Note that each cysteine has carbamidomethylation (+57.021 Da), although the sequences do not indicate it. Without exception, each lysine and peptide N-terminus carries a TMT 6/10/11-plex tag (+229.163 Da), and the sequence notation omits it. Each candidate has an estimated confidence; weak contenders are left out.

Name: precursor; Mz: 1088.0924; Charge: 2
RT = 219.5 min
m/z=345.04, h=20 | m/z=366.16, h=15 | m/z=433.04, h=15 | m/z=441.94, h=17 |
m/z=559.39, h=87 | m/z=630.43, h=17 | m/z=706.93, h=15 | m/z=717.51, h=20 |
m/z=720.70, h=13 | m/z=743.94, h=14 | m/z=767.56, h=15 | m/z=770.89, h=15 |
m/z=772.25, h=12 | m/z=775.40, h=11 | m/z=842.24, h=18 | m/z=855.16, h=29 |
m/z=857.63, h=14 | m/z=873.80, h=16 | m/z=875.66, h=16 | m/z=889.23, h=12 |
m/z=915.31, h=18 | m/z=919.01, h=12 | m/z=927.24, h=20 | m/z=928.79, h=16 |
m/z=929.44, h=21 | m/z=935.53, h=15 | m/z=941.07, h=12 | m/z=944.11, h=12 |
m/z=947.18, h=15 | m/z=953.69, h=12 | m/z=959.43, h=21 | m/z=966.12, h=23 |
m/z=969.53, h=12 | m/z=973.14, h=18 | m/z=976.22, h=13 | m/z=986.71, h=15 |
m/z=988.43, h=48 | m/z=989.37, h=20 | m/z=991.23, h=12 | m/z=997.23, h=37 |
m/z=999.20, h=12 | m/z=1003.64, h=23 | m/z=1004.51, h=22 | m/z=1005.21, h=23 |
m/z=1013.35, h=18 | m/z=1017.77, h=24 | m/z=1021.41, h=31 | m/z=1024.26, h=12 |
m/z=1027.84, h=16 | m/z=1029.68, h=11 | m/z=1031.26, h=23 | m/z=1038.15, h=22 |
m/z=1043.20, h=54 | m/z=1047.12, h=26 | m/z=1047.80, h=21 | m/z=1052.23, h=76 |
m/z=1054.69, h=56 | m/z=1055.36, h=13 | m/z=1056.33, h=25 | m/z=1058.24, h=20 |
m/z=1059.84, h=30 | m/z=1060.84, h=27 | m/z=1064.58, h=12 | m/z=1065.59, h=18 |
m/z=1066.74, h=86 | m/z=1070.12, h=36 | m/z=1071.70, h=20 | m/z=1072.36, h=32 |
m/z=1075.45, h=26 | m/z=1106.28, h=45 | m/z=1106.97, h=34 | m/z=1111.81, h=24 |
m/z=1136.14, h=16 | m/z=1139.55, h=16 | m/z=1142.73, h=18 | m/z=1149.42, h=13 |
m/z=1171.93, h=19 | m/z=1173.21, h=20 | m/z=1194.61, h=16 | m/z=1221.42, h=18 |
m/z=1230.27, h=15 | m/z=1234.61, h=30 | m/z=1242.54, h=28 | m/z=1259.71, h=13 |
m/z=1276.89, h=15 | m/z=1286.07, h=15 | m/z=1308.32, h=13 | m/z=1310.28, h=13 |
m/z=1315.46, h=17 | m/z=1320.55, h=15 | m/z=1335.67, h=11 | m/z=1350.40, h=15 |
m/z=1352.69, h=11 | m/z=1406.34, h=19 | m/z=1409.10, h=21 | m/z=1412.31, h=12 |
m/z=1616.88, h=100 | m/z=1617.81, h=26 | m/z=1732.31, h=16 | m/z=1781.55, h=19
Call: no peptide assigned

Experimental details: Organism of origin: Rattus norvegicus. Recorded for this sample: strain: Han Wistar (RjHan:WI); time: 12 weeks on diet; diet: CDAA and CSAA animals mixed in one TMT plex. The proteins had been digested by trypsin. Spectra from Orbitrap Fusion Lumos, fragmentation method CID. Fragments were measured at unit resolution, so match them within 0.5 m/z.